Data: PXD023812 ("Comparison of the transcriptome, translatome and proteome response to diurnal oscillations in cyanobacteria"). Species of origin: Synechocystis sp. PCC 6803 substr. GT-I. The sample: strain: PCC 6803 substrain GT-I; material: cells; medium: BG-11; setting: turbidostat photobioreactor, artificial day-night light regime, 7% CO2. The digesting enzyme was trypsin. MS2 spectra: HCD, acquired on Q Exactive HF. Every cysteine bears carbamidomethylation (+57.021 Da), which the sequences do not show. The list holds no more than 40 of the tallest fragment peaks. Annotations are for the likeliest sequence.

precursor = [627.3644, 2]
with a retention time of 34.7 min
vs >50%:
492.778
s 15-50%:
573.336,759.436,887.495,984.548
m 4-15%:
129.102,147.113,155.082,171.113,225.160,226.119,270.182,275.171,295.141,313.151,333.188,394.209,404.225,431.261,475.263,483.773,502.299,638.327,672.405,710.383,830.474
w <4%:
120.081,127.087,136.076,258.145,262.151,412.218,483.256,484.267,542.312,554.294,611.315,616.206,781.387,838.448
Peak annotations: y1 = 147.113; y2 = 275.171; y4 = 431.261; y5 = 502.299; y6 = 573.336; y7 = 672.405; y8 = 759.436; y9 = 830.474; y10 = 887.495; y11 = 984.548; y11^2 = 492.778; y12^2 = 542.312; b2 = 171.113; b3 = 270.182; y1-18 = 129.102; y2-17 = 258.145; y11-18^2 = 483.773; y11-17^2 = 484.267; internal-PG-28 = 127.087; internal-PG = 155.082; internal-PGA = 226.119; internal-PGAS = 313.151; internal-PGASV = 412.218; internal-PGASVA = 483.256
Candidate sequences:
#1 LGVPGASVAAGVQK (confidence 0.99)
Modifications: none
Calculated mass: 1252.7139 Da
Bond coverage: 11 of 13
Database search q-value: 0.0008
Organism: Synechocystis sp.
Residues whose order the peaks leave open: L1-G2, G11-V12